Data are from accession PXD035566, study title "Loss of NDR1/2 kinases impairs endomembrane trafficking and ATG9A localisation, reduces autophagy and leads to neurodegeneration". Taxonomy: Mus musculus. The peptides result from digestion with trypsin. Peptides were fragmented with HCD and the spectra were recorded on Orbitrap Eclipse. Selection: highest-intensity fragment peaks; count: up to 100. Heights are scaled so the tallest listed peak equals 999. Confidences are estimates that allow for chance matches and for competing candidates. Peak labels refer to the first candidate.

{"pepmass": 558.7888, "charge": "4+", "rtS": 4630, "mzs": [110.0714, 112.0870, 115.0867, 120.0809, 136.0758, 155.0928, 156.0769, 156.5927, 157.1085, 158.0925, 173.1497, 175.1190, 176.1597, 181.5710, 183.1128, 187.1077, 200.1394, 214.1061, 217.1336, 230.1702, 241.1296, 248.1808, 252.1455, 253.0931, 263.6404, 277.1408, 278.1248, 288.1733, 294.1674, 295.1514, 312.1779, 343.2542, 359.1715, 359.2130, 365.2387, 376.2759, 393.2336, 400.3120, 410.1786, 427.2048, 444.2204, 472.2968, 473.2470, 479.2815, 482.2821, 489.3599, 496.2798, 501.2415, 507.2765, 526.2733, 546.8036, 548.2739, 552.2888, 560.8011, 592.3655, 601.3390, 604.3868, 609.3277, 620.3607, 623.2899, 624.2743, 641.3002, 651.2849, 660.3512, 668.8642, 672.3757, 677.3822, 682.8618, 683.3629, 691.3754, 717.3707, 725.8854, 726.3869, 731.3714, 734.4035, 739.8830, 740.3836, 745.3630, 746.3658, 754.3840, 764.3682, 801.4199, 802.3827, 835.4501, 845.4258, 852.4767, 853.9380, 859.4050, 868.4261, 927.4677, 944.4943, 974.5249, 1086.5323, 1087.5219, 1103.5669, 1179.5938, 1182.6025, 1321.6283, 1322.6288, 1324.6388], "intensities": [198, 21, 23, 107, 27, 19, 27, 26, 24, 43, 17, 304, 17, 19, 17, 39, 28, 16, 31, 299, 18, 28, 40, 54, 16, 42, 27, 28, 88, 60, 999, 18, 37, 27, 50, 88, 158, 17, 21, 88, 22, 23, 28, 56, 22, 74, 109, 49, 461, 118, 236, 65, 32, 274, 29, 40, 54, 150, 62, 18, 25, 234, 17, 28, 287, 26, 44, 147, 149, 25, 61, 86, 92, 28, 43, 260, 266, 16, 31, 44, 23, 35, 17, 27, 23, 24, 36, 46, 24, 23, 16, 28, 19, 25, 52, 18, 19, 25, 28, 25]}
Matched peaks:
175.1190  y(1)
312.1779  y(2)
156.5927  y(2)^2+
427.2048  y(3)
214.1061  y(3)^2+
526.2733  y(4)
263.6404  y(4)^2+
641.3002  y(5)
754.3840  y(6)
868.4261  y(7)
393.2336  b(1)
507.2765  b(2)
620.3607  b(3)
677.3822  b(4)
734.4035  b(5)
835.4501  b(6)
496.2798  b(7)^2+
560.8011  b(8)^2+
609.3277  b(9)^2+
682.8618  b(10)^2+
739.8830  b(11)^2+
853.9380  b(13)^2+
157.1085  y(1)-H2O
158.0925  y(1)-NH3
294.1674  y(2)-H2O
295.1514  y(2)-NH3
410.1786  y(3)-NH3
623.2899  y(5)-H2O
624.2743  y(5)-NH3
660.3512  b(4)-NH3
717.3707  b(5)-NH3
974.5249  b(7)-NH3
1103.5669  b(8)-NH3
552.2888  b(8)-NH3^2+
731.3714  b(11)-NH3^2+
845.4258  b(13)-NH3^2+
365.2387  a(1)
479.2815  a(2)
592.3655  a(3)
253.0931  internal DH
359.1715  internal PFN
444.2204  internal GTRE
110.0714  imm H
112.0870  imm R-NH3
120.0809  imm F
136.0758  imm Y
230.1702  intact tag
683.3629  b(10)^2+ isotope
740.3836  b(11)^2+ isotope
Suggested sequence: (+229.16)-YNLGGTREPFNIDVDHR (confident)
PTMs: a TMT 6/10/11-plex tag on the N-terminus | Formula: C95[13C]4H151N28[15N]O30 | Mass error: -1.1 ppm | Bond coverage: 16 of 16 | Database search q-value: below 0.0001 | Taxon: Mus musculus | Precursor neutral mass: 2231.126 Da | Order not fixed by the main ion series: none